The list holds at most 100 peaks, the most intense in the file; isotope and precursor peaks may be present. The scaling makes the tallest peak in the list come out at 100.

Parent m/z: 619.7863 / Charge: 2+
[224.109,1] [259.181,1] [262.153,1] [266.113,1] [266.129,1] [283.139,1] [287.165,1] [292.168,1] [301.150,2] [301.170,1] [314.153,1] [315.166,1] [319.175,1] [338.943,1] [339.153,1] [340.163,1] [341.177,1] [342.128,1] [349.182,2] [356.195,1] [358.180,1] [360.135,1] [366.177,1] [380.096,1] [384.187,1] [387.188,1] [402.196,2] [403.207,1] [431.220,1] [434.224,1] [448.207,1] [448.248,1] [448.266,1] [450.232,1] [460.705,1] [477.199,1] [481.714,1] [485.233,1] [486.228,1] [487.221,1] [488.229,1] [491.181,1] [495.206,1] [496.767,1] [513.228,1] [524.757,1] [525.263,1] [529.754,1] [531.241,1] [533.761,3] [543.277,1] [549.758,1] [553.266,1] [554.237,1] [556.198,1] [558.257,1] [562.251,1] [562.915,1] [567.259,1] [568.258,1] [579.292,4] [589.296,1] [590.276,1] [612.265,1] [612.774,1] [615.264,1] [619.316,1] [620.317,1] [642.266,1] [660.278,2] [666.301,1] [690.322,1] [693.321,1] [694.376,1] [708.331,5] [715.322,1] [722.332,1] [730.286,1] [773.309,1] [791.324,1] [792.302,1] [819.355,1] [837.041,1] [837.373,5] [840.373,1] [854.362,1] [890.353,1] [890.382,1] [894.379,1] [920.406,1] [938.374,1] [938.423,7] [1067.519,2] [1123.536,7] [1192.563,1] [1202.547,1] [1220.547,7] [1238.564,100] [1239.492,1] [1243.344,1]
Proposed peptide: DGKTEEMVSSR
Probability correct: 99%
Mods: none
Chemical formula: C48H83N15O21S
Calculated mass: 1237.5609 Da
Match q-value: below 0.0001
Annotated peaks: 1238.564 (precursor); 1123.536 (y10); 938.423 (y8); 837.373 (y7); 708.331 (y6); 579.292 (y5); 533.761 (y9^2); 349.182 (y3); 402.196 (b4); 660.278 (b6); 301.150 (b3); 448.248 (y4); 531.241 (b5); 283.139 (b3-18); 553.266 (y10-18^2); 513.228 (b5-18); 920.406 (y8-18); 384.187 (b4-18); 642.266 (b6-18); 791.324 (b7); 262.153 (y2); 773.309 (b7-18); 524.757 (y9-18^2); 890.382 (b8); 525.263 (y9-18^2 iso1); 690.322 (y6-18); 819.355 (y7-18); 491.181 (int. TEEM); 431.220 (y4-17); 460.705 (y8-18^2)

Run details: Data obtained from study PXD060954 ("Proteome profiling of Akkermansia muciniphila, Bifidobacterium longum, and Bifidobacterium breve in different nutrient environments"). The sample was taken from Akkermansia muciniphila ATCC BAA-835. Conditions of this sample: strain: ATCC BAA-835; treatment: monoculture; medium: BHI base medium; material: cell pellet; time: 24 h. Digestion enzyme: trypsin. The data come from timsTOF Pro.